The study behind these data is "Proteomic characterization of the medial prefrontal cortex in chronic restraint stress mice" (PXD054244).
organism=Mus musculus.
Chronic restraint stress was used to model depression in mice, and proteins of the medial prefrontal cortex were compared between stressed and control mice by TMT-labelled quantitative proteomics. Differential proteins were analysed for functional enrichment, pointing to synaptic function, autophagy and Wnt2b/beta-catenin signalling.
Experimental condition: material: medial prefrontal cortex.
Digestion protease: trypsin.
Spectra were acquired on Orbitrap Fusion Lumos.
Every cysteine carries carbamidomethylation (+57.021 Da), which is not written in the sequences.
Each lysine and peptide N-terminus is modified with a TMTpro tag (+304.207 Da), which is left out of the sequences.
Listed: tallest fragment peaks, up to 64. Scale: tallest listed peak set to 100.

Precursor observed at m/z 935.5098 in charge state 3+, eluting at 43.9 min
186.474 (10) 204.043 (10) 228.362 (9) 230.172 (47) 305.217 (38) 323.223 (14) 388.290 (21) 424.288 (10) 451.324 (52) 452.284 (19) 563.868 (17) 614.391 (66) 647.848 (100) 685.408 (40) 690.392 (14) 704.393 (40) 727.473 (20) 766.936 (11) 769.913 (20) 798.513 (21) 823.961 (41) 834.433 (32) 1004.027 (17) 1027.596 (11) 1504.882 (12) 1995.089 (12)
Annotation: 451.324 y1, 614.391 y2, 727.473 y3, 798.513 y4, 1027.596 y6, 452.284 b1, 563.868 b4++, 685.408 b6++, 766.936 b7++, 823.961 b8++, 1004.027 b11++, 424.288 a1, 305.217 tag ion
First choice: FKLEENYNMNDALYK
Assignment confidence: almost certain, 99%
Modifications: only the fixed ones | Molecular formula: C109[13C]21H201N23[15N]6O36S | Cleavages seen: 10 of 14 | Measured neutral mass: 2803.508 Da | Order taken from the database: K2-E4, E5-N6, N10-D11